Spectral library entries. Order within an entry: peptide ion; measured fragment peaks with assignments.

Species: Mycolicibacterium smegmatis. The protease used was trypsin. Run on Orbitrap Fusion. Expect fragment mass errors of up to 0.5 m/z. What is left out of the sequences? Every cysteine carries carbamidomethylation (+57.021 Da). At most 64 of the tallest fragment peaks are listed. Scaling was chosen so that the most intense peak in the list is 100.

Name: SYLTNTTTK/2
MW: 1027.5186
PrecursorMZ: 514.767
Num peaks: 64
129.1 4 y1-H2O+
130.1 5 y1-NH3+
136.2 18 Y immonium
147.2 6 y1+
159.0 3
171.1 29
173.1 2
175.1 6
178.1 8
185.1 7
187.1 3
199.1 6
200.2 3
203.1 2
215.2 3
216.2 4
223.1 100 a2+
224.1 7
225.1 2
230.0 5
248.2 6 y2+
249.1 3
251.1 19 b2+
258.1 5
271.1 4
284.2 3
299.1 2
301.1 5
329.3 4
346.3 6 b3-H2O+
349.1 7 y3+
382.2 3
400.2 6
414.2 3
417.2 7
430.4 3
441.2 2
450.2 7 y4+
458.3 7
485.3 3
498.2 4
511.3 2
529.3 5
530.4 6
564.3 8 y5+
565.3 2 y5+ M+1
601.4 3
647.4 4 y6-H2O+
648.4 3
657.4 6
665.4 31 y6+
666.5 5 y6+ M+1
686.6 3
715.4 3
728.3 12
742.4 3
760.4 7 y7-H2O+
761.4 2
778.5 34 y7+
779.4 8 y7+ M+1
827.6 6
830.4 13
831.5 3
929.6 3
Conf.: 0.99

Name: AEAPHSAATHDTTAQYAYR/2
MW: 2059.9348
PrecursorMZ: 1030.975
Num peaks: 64
136.1 5 Y immonium
175.1 12 y1+
201.2 18 b2+
207.1 16
235.2 40
253.1 4
272.2 7 b3+
278.2 5
306.2 6
321.2 5 y2-NH3+
322.2 7
324.1 5
326.1 8
338.2 7 y2+
375.2 7
393.1 8
409.3 8 y3+
446.2 7
464.4 10
478.3 14 a5+
506.3 19 b5+
565.3 9 a6+
572.3 9 y4+
575.3 9 b6-H2O+
593.3 13 b6+
636.3 8 a7+
646.3 13 b7-H2O+
647.3 5
664.2 17 b7+ or y11++
700.4 5 y5+
735.4 17 b8+
736.4 6 b8+ M+1
745.2 5
759.2 8
769.5 9 y14-H2O++
771.4 7 y6+
778.5 12 y14++
818.4 6 b9-H2O+
838.0 18 y15-H2O++
838.8 5
847.1 29 y15++
852.0 8
872.5 8 y7+
886.5 21 y16-H2O++
895.6 100 y16++
913.2 9
922.1 10 y17-H2O++
931.1 30 y17++
955.5 5
973.5 34 y8+ or b10+
974.5 9
995.7 6 y18++
1009.3 5
1013.1 7
1022.2 38 precursor-H2O++
1088.6 29 y9+
1089.6 9 y9+ M+1
1225.6 32 y10+
1226.6 9 y10+ M+1
1326.7 31 y11+
1327.7 9 y11+ M+1
1397.6 16 y12+
1398.6 8 y12+ M+1
1468.7 6 y13+
Conf.: 0.99

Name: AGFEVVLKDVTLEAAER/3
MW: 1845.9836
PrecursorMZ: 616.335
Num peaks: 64
120.2 65 F immonium
121.0 23
129.2 100 b2+
130.1 22
159.1 22
171.2 25
175.1 67 y1+
185.2 70
186.1 17
187.1 53
199.2 32
201.2 52
215.1 33
229.1 33
231.1 29
242.3 28
244.1 19
276.1 24 b3+
277.2 36
304.2 23 y2+
314.0 35
315.1 25
328.2 23
334.1 19
357.2 26 y3-H2O+
375.2 24 y3+
376.1 26
405.2 21 b4+
446.2 90 y4+
447.4 42
461.3 20
484.3 27
486.3 20 b5-H2O+
504.2 24 b5+
505.3 22
555.5 18
557.2 24
558.2 27
566.5 29 y10++
575.3 99 y5+
576.3 46 y5+ M+1
599.3 22
623.6 29
631.7 20
672.4 20 y12++
688.4 54 y6+
689.5 48
690.4 18
696.1 23
713.8 20
723.0 18
786.3 23 y14++
787.5 61
788.5 85
789.5 76 y7+
790.4 46 y7+ M+1
888.6 21 y8+ or y16++
960.7 23
1003.5 43 y9+
1004.5 62
1005.6 21
1015.6 23
1131.7 21 y10+
1132.7 21
Conf.: 0.99

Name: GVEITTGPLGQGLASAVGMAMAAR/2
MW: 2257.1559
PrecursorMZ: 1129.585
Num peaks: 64
129.2 40 a2+
130.1 24
147.2 27
157.0 54 b2+
159.1 55
175.2 40 y1+
183.2 26
185.1 26
197.2 31
199.1 24
200.1 21
215.2 33
223.2 23
226.2 23
228.2 25 y2-H2O+
244.2 100
245.1 40
251.1 47
286.2 43 b3+
313.2 38
314.1 26
316.2 29
317.2 26 y3+
325.2 26
341.1 33
360.2 36
396.1 27
412.2 25
426.2 26
448.3 28 y4+
453.2 27
454.3 23
470.2 29
488.2 29
500.2 29 b5+
509.1 27
519.3 28 y5+
527.2 21
559.2 24
615.3 26
675.3 25
697.3 22
707.4 58 y7+
742.4 28
743.4 36
806.4 27 y8+
810.1 28
811.4 32
824.5 29
829.7 23 y18++
869.5 21
870.6 25
873.3 78
874.3 43
894.6 29
964.6 42 y10+
965.5 26 y10+ M+1
1016.6 22
1035.5 52 y11+
1036.6 35 y11+ M+1
1205.6 66 y13+
1206.7 54 y13+ M+1
1390.7 29 y15+
1391.7 40
Conf.: 0.99

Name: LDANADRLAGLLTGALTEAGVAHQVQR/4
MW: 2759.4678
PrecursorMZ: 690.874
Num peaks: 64
120.3 20
129.1 20
130.1 41
136.1 25
157.1 28 y1-H2O+
159.1 34
173.1 21
175.1 32 y1+
183.2 26
185.1 22
187.2 29
197.2 20
201.2 42 a2+
215.1 23
229.1 46 b2+
230.1 42
233.1 20
303.2 26 y2+
315.2 22
343.2 21
369.9 47
402.3 26 y3+
427.7 27
447.9 26 y8++
483.2 24 y9++
530.3 36 y4+
531.3 22
542.0 40
547.9 26 y10++
555.7 25
598.7 70
603.4 21
612.4 24 b12++
655.1 46 y12++
667.5 56 y5+
668.4 24 y5+ M+1
682.5 25 b14-H2O++
686.8 20
718.7 34 y14++
719.6 37
738.4 90 y6+
739.4 45 y6+ M+1
740.4 23
769.5 56 y15++
770.2 43
799.7 24
837.5 24 y7+
845.2 23 y25+++
882.4 22 y17++
883.6 30
894.6 100 y8+
895.5 43 y8+ M+1
912.9 37
965.5 63 y9+
966.5 44 y9+ M+1
997.6 86 b10+
998.6 34 b10+ M+1
1082.6 24 a11+
1094.6 57 y10+
1095.6 32 y10+ M+1
1110.6 59 b11+
1111.6 39 b11+ M+1
1195.7 46 y11+
1196.6 43 y11+ M+1
Conf.: 0.99

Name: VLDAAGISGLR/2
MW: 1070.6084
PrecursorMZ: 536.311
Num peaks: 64
120.3 6
129.2 11
130.1 15
136.1 42
143.1 13
147.1 10
149.0 39
156.9 13
158.1 7
159.0 15
167.0 6
171.1 16
175.1 17 y1+
185.2 55 a2+
187.1 6
201.0 10
213.2 19 b2+
221.2 17
223.1 10
225.1 6
226.1 5
232.1 9
233.1 11
234.2 6
239.2 11
281.0 100
288.1 12 y2+
299.0 91
300.2 15 a3+
328.1 16 b3+
341.0 20
345.1 19 y3+
349.3 8
357.2 8
359.0 9
399.3 7 b4+
411.5 5
415.1 54
420.6 6
427.0 7
432.2 13 y4+
440.1 7
464.4 6
513.6 7
515.2 7
525.3 7
545.4 6 y5+
549.1 5
602.4 21 y6+
603.5 10 y6+ M+1
626.4 7
627.2 6
668.4 7
673.4 27 y7+
674.3 6 y7+ M+1
680.6 6
690.4 6
697.4 11
723.3 9
744.4 22 y8+
768.3 10
810.5 7
859.5 59 y9+
860.4 13 y9+ M+1
Conf.: 0.99